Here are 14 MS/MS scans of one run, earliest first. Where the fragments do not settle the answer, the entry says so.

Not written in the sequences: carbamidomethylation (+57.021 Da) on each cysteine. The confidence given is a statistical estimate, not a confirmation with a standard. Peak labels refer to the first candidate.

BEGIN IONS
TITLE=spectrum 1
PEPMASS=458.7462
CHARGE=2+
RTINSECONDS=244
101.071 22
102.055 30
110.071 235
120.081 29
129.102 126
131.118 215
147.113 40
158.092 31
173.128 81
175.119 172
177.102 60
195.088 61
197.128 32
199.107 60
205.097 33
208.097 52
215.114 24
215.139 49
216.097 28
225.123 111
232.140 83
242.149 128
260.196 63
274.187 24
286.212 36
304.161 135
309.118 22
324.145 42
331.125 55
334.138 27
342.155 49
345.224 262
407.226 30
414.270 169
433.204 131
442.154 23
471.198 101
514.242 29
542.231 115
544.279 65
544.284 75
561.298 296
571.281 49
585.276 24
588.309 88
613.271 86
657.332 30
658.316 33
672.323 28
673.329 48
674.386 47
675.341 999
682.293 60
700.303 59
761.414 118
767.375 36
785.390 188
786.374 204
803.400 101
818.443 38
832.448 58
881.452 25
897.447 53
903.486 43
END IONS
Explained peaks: 175.119 (y1), 232.140 (y2), 345.224 (y3), 588.309 (y5), 675.341 (y6), 803.400 (y7), 242.149 (b2), 158.092 (y1-NH3), 215.114 (y2-NH3), 571.281 (y5-NH3), 657.332 (y6-H2O), 658.316 (y6-NH3), 785.390 (y7-H2O), 786.374 (y7-NH3), 225.123 (b2-NH3), 216.097 (QS internal), 331.125 (SQD internal), 101.071 (immonium Q)
Putative IDs:
#1 LQSQDLGR (0.95)
Modified residues: none; Neutral mass: 915.478 Da

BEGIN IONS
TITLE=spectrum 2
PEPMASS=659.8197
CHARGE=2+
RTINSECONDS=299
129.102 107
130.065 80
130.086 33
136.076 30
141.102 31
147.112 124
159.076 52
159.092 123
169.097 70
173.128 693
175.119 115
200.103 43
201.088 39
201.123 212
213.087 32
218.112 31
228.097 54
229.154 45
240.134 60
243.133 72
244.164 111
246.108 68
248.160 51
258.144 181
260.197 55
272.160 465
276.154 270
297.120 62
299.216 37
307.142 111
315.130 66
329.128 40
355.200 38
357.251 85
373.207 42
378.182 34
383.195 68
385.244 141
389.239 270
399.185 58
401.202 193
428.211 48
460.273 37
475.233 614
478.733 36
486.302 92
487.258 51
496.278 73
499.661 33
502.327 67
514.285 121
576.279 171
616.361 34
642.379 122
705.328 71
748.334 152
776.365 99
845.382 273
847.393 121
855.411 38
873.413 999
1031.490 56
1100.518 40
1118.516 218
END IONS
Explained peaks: 147.112 (y1), 307.142 (y2), 378.182 (y3), 475.233 (y4), 576.279 (y5), 705.328 (y6), 776.365 (y7), 873.413 (y8), 1031.490 (y10), 1118.516 (y11), 201.123 (b2), 129.102 (y1-H2O), 130.086 (y1-NH3), 855.411 (y8-H2O), 478.733 (y9-H2O^2), 1100.518 (y11-H2O), 428.211 (b5-H2O), 173.128 (a2), 141.102 (PA-CO internal), 159.076 (GT internal), 169.097 (PA internal), 201.088 (AE internal), 228.097 (SGT-H2O internal), 240.134 (ISG-H2O internal), 246.108 (SGT internal), 258.144 (ISG internal), 329.128 (PAC internal), 399.185 (TPAE internal)
Putative IDs:
#1 SISGTPAETPACK (0.99)
Modified residues: only the fixed ones; Neutral mass: 1317.625 Da

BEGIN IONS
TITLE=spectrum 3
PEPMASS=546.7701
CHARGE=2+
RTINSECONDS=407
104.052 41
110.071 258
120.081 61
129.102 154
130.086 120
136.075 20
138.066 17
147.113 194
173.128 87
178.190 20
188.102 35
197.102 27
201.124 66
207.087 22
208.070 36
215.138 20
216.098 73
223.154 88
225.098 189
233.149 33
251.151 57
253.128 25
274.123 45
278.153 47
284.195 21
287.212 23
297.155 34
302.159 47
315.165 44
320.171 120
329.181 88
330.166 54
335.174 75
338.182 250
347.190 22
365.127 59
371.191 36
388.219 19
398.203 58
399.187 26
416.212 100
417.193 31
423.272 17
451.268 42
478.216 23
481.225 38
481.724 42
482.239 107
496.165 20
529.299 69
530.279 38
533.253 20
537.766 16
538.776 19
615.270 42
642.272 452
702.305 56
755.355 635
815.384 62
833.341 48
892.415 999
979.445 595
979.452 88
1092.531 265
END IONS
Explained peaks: 147.113 (y1), 278.153 (y2), 335.174 (y3), 482.239 (y4), 642.272 (y5), 755.355 (y6), 892.415 (y7), 979.445 (y8), 201.124 (b2), 338.182 (b3), 451.268 (b4), 815.384 (b7), 129.102 (y1-H2O), 130.086 (y1-NH3), 481.225 (y8-H2O^2), 320.171 (b3-H2O), 399.187 (b7-H2O^2), 173.128 (a2), 423.272 (a4), 537.766 (parent-H2O^2), 1092.531 (parent), 197.102 (SH-CO internal), 207.087 (SH-H2O internal), 223.154 (HI-CO internal), 225.098 (SH internal), 251.151 (HI internal), 274.123 (IC internal), 365.127 (CFG internal), 496.165 (CFGM internal), 104.052 (immonium M), 110.071 (immonium H), 120.081 (immonium F), 481.724 (y8-H2O^2 13C)
Putative IDs:
#1 ISHICFGMK (0.99)
Modified residues: only the fixed ones; Neutral mass: 1091.526 Da

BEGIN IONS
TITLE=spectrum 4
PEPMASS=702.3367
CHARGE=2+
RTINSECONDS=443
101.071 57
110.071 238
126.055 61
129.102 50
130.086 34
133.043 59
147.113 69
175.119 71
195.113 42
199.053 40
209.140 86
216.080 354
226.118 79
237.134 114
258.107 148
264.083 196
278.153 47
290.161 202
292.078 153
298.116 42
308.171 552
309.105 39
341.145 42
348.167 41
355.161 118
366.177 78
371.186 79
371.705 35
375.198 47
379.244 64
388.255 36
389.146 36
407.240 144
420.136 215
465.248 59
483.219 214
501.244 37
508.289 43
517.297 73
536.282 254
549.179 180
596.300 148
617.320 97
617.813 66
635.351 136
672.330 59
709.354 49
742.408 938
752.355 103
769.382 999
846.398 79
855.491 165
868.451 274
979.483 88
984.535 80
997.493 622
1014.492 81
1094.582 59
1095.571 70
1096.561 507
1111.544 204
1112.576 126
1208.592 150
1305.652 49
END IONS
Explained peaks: 147.113 (y1), 388.255 (y3), 517.297 (y4), 742.408 (y6), 371.705 (y6^2), 855.491 (y7), 984.535 (y8), 292.078 (b2), 420.136 (b3), 549.179 (b4), 129.102 (y1-H2O), 130.086 (y1-NH3), 1094.582 (y9-H2O), 1095.571 (y9-NH3), 133.043 (a1), 264.083 (a2), 355.161 (PQE internal), 389.146 (MQE internal), 483.219 (PQEQ internal), 596.300 (PQEQI internal), 101.071 (immonium Q)
Putative IDs:
#1 CMQEIPQEQIK (0.99)
Modified residues: only the fixed ones; Neutral mass: 1402.659 Da

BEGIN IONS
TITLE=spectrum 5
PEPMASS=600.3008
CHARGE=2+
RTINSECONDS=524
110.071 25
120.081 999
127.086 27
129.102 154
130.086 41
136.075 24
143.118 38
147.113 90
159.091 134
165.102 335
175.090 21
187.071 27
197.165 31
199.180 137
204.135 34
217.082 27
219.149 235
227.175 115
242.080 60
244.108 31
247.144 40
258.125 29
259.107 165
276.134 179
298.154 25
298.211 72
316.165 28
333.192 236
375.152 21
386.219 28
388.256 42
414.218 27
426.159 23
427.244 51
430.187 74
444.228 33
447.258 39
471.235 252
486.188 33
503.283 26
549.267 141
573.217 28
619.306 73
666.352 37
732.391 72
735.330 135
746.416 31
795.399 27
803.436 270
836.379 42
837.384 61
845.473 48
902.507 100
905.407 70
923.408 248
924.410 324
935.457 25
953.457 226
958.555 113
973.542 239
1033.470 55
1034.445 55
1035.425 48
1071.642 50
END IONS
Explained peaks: -
Putative IDs: unknown
Neutral mass: 1198.587 Da

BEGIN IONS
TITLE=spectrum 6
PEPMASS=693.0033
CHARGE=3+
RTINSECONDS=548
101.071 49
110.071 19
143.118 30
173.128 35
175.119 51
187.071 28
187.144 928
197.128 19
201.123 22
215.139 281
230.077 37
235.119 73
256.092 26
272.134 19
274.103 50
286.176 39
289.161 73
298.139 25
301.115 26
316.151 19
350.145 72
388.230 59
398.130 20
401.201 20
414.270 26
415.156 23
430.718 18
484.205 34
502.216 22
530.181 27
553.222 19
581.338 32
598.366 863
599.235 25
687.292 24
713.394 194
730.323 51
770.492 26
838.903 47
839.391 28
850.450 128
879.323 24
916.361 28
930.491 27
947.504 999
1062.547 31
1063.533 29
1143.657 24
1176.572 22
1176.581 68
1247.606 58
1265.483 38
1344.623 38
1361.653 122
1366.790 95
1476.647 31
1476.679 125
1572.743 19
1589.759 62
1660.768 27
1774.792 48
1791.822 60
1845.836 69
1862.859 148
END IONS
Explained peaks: 175.119 (y1), 289.161 (y2), 388.230 (y3), 598.366 (y5), 713.394 (y6), 850.450 (y7), 947.504 (y8), 1176.572 (y10), 1247.606 (y11), 1361.653 (y12), 1476.679 (y13), 1589.759 (y14), 838.903 (y15^2), 1791.822 (y16), 1862.859 (y17), 215.139 (b2), 286.176 (b3), 401.201 (b4), 272.134 (y2-NH3), 581.338 (y5-NH3), 1344.623 (y12-NH3), 730.323 (y13-NH3^2), 1572.743 (y14-NH3), 1774.792 (y16-NH3), 1845.836 (y17-NH3), 197.128 (b2-H2O), 187.144 (a2), 173.128 (SL-CO internal), 187.071 (AD internal), 201.123 (SL internal), 230.077 (DN internal), 235.119 (PH internal), 256.092 (ADS-H2O internal), 274.103 (ADS internal), 298.139 (DSL-H2O internal), 301.115 (DNA internal), 316.151 (DSL internal), 350.145 (DPH internal), 415.156 (DNAN internal), 110.071 (immonium H)
Putative IDs:
#1 TLADSLDNANDPHDPIVNR (0.99)
Modified residues: none; Neutral mass: 2075.988 Da

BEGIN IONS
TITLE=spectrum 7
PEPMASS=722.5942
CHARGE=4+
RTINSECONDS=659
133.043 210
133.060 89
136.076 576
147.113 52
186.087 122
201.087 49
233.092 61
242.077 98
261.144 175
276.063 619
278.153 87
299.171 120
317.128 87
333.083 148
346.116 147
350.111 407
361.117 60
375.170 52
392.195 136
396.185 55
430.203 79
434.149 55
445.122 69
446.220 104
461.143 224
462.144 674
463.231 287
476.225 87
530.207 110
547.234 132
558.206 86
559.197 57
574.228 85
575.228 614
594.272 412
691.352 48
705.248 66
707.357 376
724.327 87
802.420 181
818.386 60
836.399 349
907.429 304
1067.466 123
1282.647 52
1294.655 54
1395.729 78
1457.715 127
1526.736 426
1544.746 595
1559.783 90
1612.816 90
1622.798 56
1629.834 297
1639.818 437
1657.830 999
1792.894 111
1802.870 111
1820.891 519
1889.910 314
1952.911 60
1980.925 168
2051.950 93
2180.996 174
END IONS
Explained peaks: 147.113 (y1), 278.153 (y2), 392.195 (y3), 463.231 (y4), 594.272 (y5), 707.357 (y6), 836.399 (y7), 907.429 (y8), 1067.466 (y9), 476.225 (b4), 802.420 (b7), 1294.655 (b12), 1457.715 (b13), 1544.746 (b14), 1657.830 (b15), 1820.891 (b16), 1980.925 (b17), 2051.950 (b18), 2180.996 (b19), 375.170 (y3-NH3), 818.386 (y7-H2O), 1526.736 (b14-H2O), 1639.818 (b15-H2O), 1802.870 (b16-H2O), 1629.834 (a15), 1792.894 (a16), 186.087 (AN internal), 201.087 (AE internal), 317.128 (MAN internal), 361.117 (CAE internal), 396.185 (PPNS internal), 133.043 (immonium C(cam)), 136.076 (immonium Y)
Putative IDs:
#1 FDGRPTKPPPNSYSLYCAELMANMK (0.99)
Modified residues: only the fixed ones; Neutral mass: 2886.348 Da

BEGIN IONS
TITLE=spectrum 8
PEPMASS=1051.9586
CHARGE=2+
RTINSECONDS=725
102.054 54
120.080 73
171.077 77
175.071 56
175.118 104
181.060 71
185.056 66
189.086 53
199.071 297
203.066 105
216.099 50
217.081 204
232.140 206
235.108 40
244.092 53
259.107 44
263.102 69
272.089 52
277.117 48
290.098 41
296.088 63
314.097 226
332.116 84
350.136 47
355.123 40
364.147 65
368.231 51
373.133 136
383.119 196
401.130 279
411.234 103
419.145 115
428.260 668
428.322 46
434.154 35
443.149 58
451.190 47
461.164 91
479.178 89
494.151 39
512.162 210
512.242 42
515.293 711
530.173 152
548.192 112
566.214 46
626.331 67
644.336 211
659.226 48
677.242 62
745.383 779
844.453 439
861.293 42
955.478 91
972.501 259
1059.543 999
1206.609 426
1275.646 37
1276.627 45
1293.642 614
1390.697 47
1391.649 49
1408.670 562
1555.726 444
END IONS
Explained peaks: 175.118 (y1), 232.140 (y2), 428.260 (y4), 515.293 (y5), 644.336 (y6), 745.383 (y7), 844.453 (y8), 972.501 (y9), 1059.543 (y10), 1206.609 (y11), 1293.642 (y12), 1408.670 (y13), 1555.726 (y14), 217.081 (b2), 411.234 (y4-NH3), 626.331 (y6-H2O), 955.478 (y9-NH3), 1391.649 (y13-NH3), 199.071 (b2-H2O), 314.097 (b3-H2O), 401.130 (b4-H2O), 530.173 (b5-H2O), 677.242 (b6-H2O), 102.054 (a1), 189.086 (a2), 175.071 (SD-CO internal), 185.056 (SD-H2O internal), 203.066 (SD internal), 216.099 (SQ internal), 235.108 (SF internal), 259.107 (EF-H2O internal), 263.102 (FD internal), 272.089 (SDS-H2O internal), 277.117 (EF internal), 290.098 (SDS internal), 350.136 (FDS internal), 364.147 (SEF internal), 479.178 (DSEF internal), 120.080 (immonium F)
Putative IDs:
#1 ESDSEFDSFSQVTESPVGR (0.99)
Modified residues: none; Neutral mass: 2101.903 Da

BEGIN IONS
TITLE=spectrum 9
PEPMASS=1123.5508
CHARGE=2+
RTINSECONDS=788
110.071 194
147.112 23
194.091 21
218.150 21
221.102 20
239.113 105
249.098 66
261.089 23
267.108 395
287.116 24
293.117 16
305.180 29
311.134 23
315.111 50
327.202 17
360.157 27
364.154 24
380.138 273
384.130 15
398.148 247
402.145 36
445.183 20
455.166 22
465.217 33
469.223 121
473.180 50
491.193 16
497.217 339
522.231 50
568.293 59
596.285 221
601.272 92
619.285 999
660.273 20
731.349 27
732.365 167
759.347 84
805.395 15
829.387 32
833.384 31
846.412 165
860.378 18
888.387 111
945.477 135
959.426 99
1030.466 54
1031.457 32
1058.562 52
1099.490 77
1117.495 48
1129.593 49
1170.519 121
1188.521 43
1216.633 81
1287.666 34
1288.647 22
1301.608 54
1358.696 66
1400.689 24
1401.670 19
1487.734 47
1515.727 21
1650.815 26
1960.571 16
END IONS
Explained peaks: 147.112 (y1), 218.150 (y2), 305.180 (y3), 465.217 (y4), 522.231 (y5), 619.285 (y6), 732.365 (y7), 846.412 (y8), 945.477 (y9), 1058.562 (y10), 1129.593 (y11), 1216.633 (y12), 1287.666 (y13), 1358.696 (y14), 1487.734 (y15), 1650.815 (y16), 267.108 (b2), 398.148 (b3), 497.217 (b4), 596.285 (b5), 759.347 (b6), 888.387 (b7), 959.426 (b8), 1030.466 (b9), 1117.495 (b10), 1188.521 (b11), 1301.608 (b12), 1400.689 (b13), 601.272 (y6-H2O), 829.387 (y8-NH3), 249.098 (b2-H2O), 380.138 (b3-H2O), 1099.490 (b10-H2O), 1170.519 (b11-H2O), 805.395 (b15-H2O^2), 239.113 (a2), 469.223 (a4), 568.293 (a5), 731.349 (a6), 261.089 (EM internal), 315.111 (PGC internal), 327.202 (IVN internal), 360.157 (EMV internal), 402.145 (PGCS internal), 473.180 (PGCSA internal), 110.071 (immonium H)
Putative IDs:
#1 HEMVVYEAASAIVNLPGCSAK (0.99)
Modified residues: only the fixed ones; Neutral mass: 2245.087 Da

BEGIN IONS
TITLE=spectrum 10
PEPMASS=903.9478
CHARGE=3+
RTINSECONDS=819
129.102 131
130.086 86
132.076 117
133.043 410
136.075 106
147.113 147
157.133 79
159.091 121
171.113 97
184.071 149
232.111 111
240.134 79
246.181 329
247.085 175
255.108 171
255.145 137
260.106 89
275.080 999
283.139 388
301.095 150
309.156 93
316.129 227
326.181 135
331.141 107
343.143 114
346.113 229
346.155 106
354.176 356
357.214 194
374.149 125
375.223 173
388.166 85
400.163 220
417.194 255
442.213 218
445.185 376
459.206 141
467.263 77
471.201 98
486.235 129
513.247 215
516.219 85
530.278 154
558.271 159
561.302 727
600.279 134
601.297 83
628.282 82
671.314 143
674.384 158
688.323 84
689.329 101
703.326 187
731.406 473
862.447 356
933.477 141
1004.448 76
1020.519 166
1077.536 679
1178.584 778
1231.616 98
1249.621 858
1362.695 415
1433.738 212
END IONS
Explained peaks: -
Putative IDs: no peptide assigned
Neutral mass: 2708.822 Da
A peptide near this m/z would explain some peaks: GGCVALATGSAMGLWEVK, charge 2, m/z 903.95; its peaks: 147.113 (y1), 246.181 (y2), 275.080 (b3), 374.149 (b4), 375.223 (y3), 445.185 (b5), 558.271 (b6), 561.302 (y4), 674.384 (y5), 731.406 (y6), 862.447 (y7), 1020.519 (y9), 1077.536 (y10), 1178.584 (y11), 1249.621 (y12), 1433.738 (y14)

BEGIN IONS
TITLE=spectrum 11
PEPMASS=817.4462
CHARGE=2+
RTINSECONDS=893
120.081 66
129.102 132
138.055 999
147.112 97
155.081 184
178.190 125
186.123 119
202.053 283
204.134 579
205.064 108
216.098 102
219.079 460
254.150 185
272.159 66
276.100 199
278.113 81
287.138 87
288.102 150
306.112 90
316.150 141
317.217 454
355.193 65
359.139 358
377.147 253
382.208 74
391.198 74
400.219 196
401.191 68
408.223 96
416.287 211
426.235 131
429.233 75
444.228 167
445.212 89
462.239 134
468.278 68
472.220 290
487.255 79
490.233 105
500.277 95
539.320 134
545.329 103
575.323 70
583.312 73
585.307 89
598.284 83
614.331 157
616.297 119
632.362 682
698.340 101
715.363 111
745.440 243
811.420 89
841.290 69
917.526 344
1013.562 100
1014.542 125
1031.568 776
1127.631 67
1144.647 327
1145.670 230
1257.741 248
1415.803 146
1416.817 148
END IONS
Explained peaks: 147.112 (y1), 204.134 (y2), 317.217 (y3), 416.287 (y4), 545.329 (y5), 632.362 (y6), 745.440 (y7), 917.526 (y9), 1031.568 (y10), 1144.647 (y11), 1257.741 (y12), 1415.803 (y14), 219.079 (b2), 276.100 (b3), 377.147 (b4), 490.233 (b5), 129.102 (y1-H2O), 186.123 (y2-H2O), 1013.562 (y10-H2O), 1014.542 (y10-NH3), 1127.631 (y11-NH3), 155.081 (b2-CH4SO), 359.139 (b4-H2O), 426.235 (b5-CH4SO), 472.220 (b5-H2O), 539.320 (b6-CH4SO), 585.307 (b6-H2O), 462.239 (a5), 205.064 (M(ox)G internal), 216.098 (NT internal), 254.150 (GTL-H2O internal), 272.159 (GTL internal), 288.102 (M(ox)GT-H2O internal), 306.112 (M(ox)GT internal), 316.150 (SEV internal), 400.219 (LNTA internal), 429.233 (ISEV internal), 1416.817 (y14 13C)
Putative IDs:
#1 AM(ox)GTLLNTAISEVIGK (0.99)
Modified residues: oxidation on M2; Neutral mass: 1632.878 Da

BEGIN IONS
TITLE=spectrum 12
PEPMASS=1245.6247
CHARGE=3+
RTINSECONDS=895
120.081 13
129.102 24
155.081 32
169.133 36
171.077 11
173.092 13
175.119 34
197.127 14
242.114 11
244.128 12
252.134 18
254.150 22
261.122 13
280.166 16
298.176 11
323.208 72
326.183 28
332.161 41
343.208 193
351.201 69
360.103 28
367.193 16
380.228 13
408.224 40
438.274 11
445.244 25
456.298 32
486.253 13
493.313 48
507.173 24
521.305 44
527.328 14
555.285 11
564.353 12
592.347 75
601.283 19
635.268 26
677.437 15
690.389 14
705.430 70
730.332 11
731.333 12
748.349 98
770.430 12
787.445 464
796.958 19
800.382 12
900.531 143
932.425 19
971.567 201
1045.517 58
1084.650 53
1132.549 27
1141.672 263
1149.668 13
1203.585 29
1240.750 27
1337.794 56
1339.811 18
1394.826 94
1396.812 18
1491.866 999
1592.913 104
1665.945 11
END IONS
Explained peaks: 175.119 (y1), 343.208 (y3), 456.298 (y4), 527.328 (y5), 690.389 (y6), 787.445 (y7), 900.531 (y8), 971.567 (y9), 1084.650 (y10), 1141.672 (y11), 1240.750 (y12), 1337.794 (y13), 1394.826 (y14), 1491.866 (y15), 1592.913 (y16), 796.958 (y16^2), 486.253 (b4), 601.283 (b5), 748.349 (b6), 932.425 (b8), 1045.517 (b9), 1132.549 (b10), 1203.585 (b11), 326.183 (y3-NH3), 730.332 (b6-H2O), 731.333 (b6-NH3), 155.081 (PG internal), 169.133 (PV-CO internal), 173.092 (TA internal), 197.127 (PV internal), 244.128 (KD internal), 252.134 (PGP internal), 254.150 (GPV internal), 261.122 (PY internal), 280.166 (PSL-H2O internal), 298.176 (PSL internal), 332.161 (FPS internal), 351.201 (PGPV internal), 360.103 (DED internal), 408.224 (PGPVG internal), 438.274 (PVGLA internal), 445.244 (FPSL internal), 507.173 (DEDF internal), 521.305 (PGPVGL internal), 120.081 (immonium F)
Putative IDs:
#1 LKDEDFPSLSASTSSSCSTAATPGPVGLALPYAIPAR (0.99)
Modified residues: only the fixed ones; Neutral mass: 3733.852 Da

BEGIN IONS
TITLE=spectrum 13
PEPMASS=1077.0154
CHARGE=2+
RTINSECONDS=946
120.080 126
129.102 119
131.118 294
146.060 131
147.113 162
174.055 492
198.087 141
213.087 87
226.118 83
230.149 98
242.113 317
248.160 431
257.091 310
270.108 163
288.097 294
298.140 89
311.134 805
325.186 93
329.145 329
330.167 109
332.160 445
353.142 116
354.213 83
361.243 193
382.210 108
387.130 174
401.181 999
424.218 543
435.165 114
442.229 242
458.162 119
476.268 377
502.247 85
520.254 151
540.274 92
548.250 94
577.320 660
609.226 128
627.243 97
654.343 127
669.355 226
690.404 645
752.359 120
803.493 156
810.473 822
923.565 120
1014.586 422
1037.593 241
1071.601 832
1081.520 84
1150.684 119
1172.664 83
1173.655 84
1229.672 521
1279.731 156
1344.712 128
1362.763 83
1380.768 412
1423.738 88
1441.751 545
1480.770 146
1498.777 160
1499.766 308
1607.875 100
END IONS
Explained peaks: -
Putative IDs: not identified
Neutral mass: 2152.016 Da

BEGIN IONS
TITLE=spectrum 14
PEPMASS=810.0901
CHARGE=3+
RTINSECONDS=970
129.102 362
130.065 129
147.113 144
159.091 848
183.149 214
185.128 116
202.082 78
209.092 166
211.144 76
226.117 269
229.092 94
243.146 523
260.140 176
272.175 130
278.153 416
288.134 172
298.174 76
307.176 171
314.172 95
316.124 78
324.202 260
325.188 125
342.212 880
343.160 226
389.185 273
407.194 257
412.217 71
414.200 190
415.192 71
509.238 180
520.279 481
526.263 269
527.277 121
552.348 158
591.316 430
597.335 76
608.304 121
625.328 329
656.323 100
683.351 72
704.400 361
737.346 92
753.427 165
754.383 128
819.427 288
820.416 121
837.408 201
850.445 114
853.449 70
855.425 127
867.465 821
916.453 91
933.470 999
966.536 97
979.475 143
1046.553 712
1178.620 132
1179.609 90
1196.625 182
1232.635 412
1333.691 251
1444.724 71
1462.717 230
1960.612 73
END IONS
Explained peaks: 147.113 (y1), 278.153 (y2), 407.194 (y3), 520.279 (y4), 591.316 (y5), 704.400 (y6), 819.427 (y7), 933.470 (y8), 1046.553 (y9), 1232.635 (y10), 1333.691 (y11), 1462.717 (y12), 243.146 (b2), 342.212 (b3), 552.348 (b5), 753.427 (b7), 867.465 (b8), 966.536 (b9), 1196.625 (b11), 129.102 (y1-H2O), 389.185 (y3-H2O), 608.304 (y10-NH3^2), 1444.724 (y12-H2O), 226.117 (b2-NH3), 324.202 (b3-H2O), 325.188 (b3-NH3), 850.445 (b8-NH3), 1178.620 (b11-H2O), 1179.609 (b11-NH3), 183.149 (PL-CO internal), 185.128 (LA internal), 202.082 (SN internal), 211.144 (PL internal), 229.092 (NN internal), 260.140 (TW-CO internal), 288.134 (TW internal), 298.174 (PLS internal), 314.172 (ALE internal), 316.124 (SNN internal), 343.160 (NVE internal), 412.217 (PLSN internal), 414.200 (NDLA internal), 415.192 (SNNV internal), 526.263 (PLSNN internal), 625.328 (PLSNNV internal), 159.091 (immonium W)
Putative IDs:
#1 NKVPLSNNVETWLNDLALEMK (0.99)
Modified residues: none; Neutral mass: 2427.248 Da

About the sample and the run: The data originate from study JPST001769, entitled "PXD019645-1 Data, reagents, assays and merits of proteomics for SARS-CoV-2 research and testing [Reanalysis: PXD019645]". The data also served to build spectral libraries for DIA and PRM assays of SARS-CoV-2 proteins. Proteolysis: trypsin. The peptides were measured on Orbitrap Fusion Lumos.